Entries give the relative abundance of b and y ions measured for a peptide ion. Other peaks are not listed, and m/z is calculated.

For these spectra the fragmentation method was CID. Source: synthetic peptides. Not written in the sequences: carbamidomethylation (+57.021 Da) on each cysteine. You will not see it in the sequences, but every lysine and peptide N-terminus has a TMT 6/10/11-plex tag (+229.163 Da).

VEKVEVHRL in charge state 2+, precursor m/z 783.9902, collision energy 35
288.203 | 30 y2
329.239 | 80 b1
425.262 | 70 y3
458.281 | 120 b2
522.329 | 80 b5 2+
524.330 | 360 y4
555.353 | 310 y7 2+
571.863 | 70 b6 2+
619.875 | 100 y8 2+
640.392 | 140 b7 2+
653.373 | 200 y5
718.443 | 1000 b8 2+
752.441 | 220 y6
815.539 | 110 b3
914.608 | 110 b4
1043.650 | 480 b5
1109.699 | 170 y7
1142.719 | 160 b6
1238.742 | 120 y8
1279.777 | 70 b7

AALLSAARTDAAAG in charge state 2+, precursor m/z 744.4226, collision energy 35
301.207 | 171 b1
372.244 | 122 b2
485.328 | 317 b3
492.314 | 49 b8 2+
502.262 | 24 y11 2+
542.837 | 122 b9 2+
558.804 | 24 y12 2+
598.413 | 171 b4
600.351 | 1000 b10 2+
635.869 | 512 b11 2+
661.326 | 49 y7
671.388 | 415 b12 2+
685.445 | 390 b5
706.907 | 342 b13 2+
732.363 | 49 y8
756.482 | 49 b6
803.401 | 49 y9
827.519 | 49 b7
890.433 | 171 y10
1003.517 | 171 y11
1116.601 | 98 y12
1187.638 | 171 y13

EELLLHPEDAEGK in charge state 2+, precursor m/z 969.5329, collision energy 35
359.213 | 50 b1
376.276 | 40 y1
433.297 | 170 y2
488.255 | 150 b2
562.340 | 40 y3
601.339 | 240 b3
633.377 | 420 y4
714.424 | 580 b4
725.909 | 20 y11 2+
748.404 | 130 y5
781.899 | 20 b12 2+
790.430 | 40 y12 2+
827.508 | 1000 b5
877.446 | 80 y6
974.499 | 180 y7
1061.619 | 10 b7
1111.558 | 440 y8
1190.662 | 40 b8
1224.642 | 210 y9
1305.689 | 210 b9
1337.726 | 80 y10
1450.810 | 50 y11
1505.769 | 60 b11
1562.790 | 10 b12
1579.853 | 20 y12

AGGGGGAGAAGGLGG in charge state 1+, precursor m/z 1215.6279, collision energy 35
358.229 | 20 b2
415.250 | 60 b3
431.225 | 10 y6
472.272 | 90 b4
529.293 | 110 b5
559.283 | 20 y8
586.315 | 230 b6
630.321 | 20 y9
657.352 | 410 b7
687.342 | 20 y10
714.373 | 550 b8
744.363 | 20 y11
785.410 | 890 b9
801.385 | 20 y12
856.447 | 800 b10
858.406 | 20 y13
913.469 | 450 b11
915.428 | 100 y14
970.490 | 780 b12
1083.574 | 1000 b13
1140.596 | 490 b14

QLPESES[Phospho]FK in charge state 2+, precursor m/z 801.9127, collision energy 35
358.229 | 590 b1
376.276 | 440 y1
471.313 | 1000 b2
518.234 | 130 y6 2+
523.344 | 690 y2
568.366 | 50 b3
690.343 | 130 y3
697.408 | 360 b4
784.440 | 910 b5
819.385 | 10 y4
906.417 | 150 y5
913.483 | 280 b6
1035.460 | 300 y6
1132.512 | 530 y7
1227.550 | 30 b8
1245.597 | 150 y8

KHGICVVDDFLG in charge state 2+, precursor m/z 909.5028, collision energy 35
577.349 | 90 b6 2+
587.428 | 70 b1
626.884 | 120 b7 2+
684.397 | 350 b8 2+
724.487 | 40 b2
741.911 | 1000 b9 2+
781.508 | 20 b3
815.445 | 570 b10 2+
871.987 | 300 b11 2+
894.593 | 40 b4
1153.692 | 20 b6
1231.578 | 30 y11
1252.760 | 10 b7

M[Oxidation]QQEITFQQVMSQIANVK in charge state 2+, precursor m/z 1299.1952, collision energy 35
376.276 | 295 y1
377.206 | 23 b1
475.344 | 205 y2
589.387 | 409 y3
633.323 | 45 b3
660.424 | 705 y4
762.365 | 295 b4
773.508 | 364 y5
811.450 | 591 y12 2+
875.449 | 500 b5
901.567 | 295 y6
918.516 | 45 y14 2+
976.497 | 318 b6
988.599 | 818 y7
1119.639 | 1000 y8
1123.566 | 386 b7
1218.708 | 614 y9
1251.624 | 659 b8
1346.766 | 545 y10
1379.683 | 295 b9
1474.825 | 659 y11
1478.751 | 591 b10
1609.792 | 227 b11
1621.893 | 591 y12
1696.824 | 91 b12
1722.941 | 795 y13
1824.882 | 273 b13
1836.025 | 227 y14
1937.966 | 182 b14
1965.068 | 136 y15

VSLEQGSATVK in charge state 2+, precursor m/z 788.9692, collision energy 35
329.239 | 440 b1
376.276 | 780 y1
416.271 | 370 b2
475.344 | 310 y2
529.355 | 350 b3
576.392 | 430 y3
647.429 | 300 y4
658.397 | 1000 b4
734.461 | 310 y5
791.482 | 30 y6
843.477 | 220 b6
919.541 | 620 y7
930.509 | 290 b7
1001.547 | 280 b8
1048.584 | 580 y8
1102.594 | 320 b9
1161.668 | 270 y9
1201.663 | 300 b10
1248.700 | 960 y10

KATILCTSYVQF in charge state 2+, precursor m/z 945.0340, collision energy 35
294.145 | 10 y2
573.359 | 40 b6 2+
587.428 | 40 b1
623.883 | 90 b7 2+
658.465 | 240 b2
667.399 | 260 b8 2+
748.931 | 530 b9 2+
759.513 | 30 b3
798.465 | 1000 b10 2+
862.495 | 710 b11 2+
872.597 | 110 b4
904.387 | 10 y7
985.681 | 90 b5
1017.471 | 10 y8
1145.712 | 40 b6
1246.759 | 40 b7
1333.791 | 50 b8
1496.855 | 60 b9
1595.923 | 130 b10